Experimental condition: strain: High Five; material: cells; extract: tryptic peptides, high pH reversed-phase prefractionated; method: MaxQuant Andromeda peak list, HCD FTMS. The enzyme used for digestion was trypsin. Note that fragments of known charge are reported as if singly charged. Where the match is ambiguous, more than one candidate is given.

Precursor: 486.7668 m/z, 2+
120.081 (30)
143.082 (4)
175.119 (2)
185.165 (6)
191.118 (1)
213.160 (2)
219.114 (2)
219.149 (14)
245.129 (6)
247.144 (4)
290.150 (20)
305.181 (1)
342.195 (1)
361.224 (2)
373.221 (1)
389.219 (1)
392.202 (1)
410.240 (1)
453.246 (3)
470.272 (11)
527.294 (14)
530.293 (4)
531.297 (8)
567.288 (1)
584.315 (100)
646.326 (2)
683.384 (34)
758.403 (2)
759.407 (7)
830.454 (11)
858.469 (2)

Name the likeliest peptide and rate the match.
AAFVGGPPTR
Confidence in the match: confident, 99%

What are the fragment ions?
y6 = 584.315 | y7 = 683.384 | immonium F = 120.081 | b3 = 290.150 | y5 = 527.294 | int. FV-CO = 219.149 | y8 = 830.454 | y4 = 470.272 | int. FV = 247.144 | b2 = 143.082 | y4-NH3 = 453.246 | a4 = 361.224 | y1 = 175.119 | int. AF = 219.114 | y6-NH3 = 567.288 | int. AF-CO = 191.118 | y7^2 = 342.195 | y3 = 373.221 | b4 = 389.219

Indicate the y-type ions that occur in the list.
y1, y3, y4, y5, y6, y7 and y8.